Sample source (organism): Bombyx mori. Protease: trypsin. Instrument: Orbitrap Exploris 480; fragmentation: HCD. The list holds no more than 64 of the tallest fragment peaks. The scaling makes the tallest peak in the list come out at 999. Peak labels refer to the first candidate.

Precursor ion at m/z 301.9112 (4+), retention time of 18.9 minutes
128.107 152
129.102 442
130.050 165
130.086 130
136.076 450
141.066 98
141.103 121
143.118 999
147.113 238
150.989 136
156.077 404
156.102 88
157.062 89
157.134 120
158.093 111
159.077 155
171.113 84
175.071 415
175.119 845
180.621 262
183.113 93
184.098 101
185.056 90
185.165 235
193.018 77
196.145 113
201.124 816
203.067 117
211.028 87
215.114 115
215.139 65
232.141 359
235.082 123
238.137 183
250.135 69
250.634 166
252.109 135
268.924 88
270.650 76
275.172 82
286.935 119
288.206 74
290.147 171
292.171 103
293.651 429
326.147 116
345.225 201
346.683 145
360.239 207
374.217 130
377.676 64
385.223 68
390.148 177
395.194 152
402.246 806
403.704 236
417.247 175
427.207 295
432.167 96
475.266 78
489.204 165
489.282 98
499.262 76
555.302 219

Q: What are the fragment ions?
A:
175.119,y1 +R
290.147,y2 +D
427.207,y3 +H
555.302,y4 +K
346.683,y5 2+ +H
403.704,y6 2+ +N
171.113,b2 +GI
158.093,y1-NH3
395.194,y6-NH3 2+
143.118,a2

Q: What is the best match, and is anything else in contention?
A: GIDINHKHDR
Probability correct: 99%